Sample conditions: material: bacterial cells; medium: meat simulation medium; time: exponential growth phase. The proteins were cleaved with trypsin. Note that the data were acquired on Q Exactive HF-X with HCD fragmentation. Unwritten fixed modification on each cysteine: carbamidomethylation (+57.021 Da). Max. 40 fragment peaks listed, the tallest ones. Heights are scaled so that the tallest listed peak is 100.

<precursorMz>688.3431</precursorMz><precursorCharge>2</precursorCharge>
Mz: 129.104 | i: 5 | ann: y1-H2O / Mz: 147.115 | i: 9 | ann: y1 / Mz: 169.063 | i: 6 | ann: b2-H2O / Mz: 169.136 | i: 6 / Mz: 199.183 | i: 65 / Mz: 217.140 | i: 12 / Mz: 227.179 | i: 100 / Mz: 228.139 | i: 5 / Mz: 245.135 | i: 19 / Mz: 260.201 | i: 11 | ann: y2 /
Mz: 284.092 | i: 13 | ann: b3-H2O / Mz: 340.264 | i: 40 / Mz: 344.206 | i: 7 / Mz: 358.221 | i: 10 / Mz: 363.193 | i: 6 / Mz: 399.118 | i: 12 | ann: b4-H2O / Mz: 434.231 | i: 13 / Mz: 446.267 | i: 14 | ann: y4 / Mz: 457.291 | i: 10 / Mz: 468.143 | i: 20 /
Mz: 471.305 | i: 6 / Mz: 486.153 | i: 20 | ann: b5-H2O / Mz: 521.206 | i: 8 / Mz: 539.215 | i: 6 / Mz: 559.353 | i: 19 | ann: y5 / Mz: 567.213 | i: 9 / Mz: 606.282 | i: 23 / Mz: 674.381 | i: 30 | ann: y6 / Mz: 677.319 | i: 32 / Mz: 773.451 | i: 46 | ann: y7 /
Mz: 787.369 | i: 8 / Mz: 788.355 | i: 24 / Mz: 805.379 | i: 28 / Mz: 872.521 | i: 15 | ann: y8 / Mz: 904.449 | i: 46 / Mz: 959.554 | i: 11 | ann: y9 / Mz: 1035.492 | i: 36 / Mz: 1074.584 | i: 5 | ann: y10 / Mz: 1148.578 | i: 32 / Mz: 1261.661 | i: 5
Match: EGDDSVVDLGELK
P(correct): 0.99
PTMs: none; Calculated mass: 1374.6515 Da; Precursor mass error: +14.7 ppm; Bond coverage: 9 of 12; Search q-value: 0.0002; Taxon: Brochothrix thermosphacta; Residues whose order the peaks leave open: E1-D3, G10-E11
Probable second peptide in the scan: ILLMVQAGDATDK (2+, m/z 687.88): b2 227.179, b3 340.264, y3 363.193, y4 434.231, b4 471.305, y6 606.282, y7 677.319, y8 805.379, y9 904.449, y10 1035.492, y11 1148.578, y12 1261.661